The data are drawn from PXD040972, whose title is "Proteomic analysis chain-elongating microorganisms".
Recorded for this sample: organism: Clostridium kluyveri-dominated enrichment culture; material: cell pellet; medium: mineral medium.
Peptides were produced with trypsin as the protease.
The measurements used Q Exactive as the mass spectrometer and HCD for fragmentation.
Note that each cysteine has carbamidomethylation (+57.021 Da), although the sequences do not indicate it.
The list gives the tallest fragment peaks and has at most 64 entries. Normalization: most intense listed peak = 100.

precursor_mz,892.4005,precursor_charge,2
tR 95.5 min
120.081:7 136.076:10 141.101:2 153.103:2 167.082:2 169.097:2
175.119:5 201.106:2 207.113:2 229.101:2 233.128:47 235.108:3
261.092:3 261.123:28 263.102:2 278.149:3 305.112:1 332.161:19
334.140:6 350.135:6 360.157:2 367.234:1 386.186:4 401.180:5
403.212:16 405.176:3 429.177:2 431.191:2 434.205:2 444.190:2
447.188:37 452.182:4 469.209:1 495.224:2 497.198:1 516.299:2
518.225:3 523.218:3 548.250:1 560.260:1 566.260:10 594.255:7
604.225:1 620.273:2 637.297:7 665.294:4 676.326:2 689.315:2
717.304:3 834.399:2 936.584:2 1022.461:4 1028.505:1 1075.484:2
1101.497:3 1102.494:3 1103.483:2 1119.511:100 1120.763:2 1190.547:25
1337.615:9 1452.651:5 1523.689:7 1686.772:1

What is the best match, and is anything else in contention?
PYADFAPMGGTCIPMR [99%]

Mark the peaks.
F immonium 120.081
Y immonium 136.076
int AP-CO 141.101
int AP 169.097
y1+ 175.119
int PM-CO 201.106
int YA-CO 207.113
int PM 229.101
a2+ 233.128
int YA 235.108
b2+ 261.123
int DF 263.102
b3+ 332.161
int ADF 334.140
int YAD 350.135
y3-NH3+ 386.186
y3+ 403.212
int ADFA 405.176
b4-H2O+ 429.177
int DFAP 431.191
int PMGGT 444.190
b4+ 447.188
y4+ 516.299
y10++ 560.260
a5+ 566.260
b5+ 594.255
int PMGGTC 604.225
a6+ 637.297
b6+ 665.294
y5+ 676.326
y7+ 834.399
y9+ 1022.461
y10-H2O+ 1101.497
y10-NH3+ 1102.494
y10+ 1119.511
y11+ 1190.547
y12+ 1337.615
y13+ 1452.651
y14+ 1523.689

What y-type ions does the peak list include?
y1, y3, y4, y5, y7, y9, y10, y11, y12, y13 and y14.

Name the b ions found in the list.
b2, b3, b4, b5 and b6.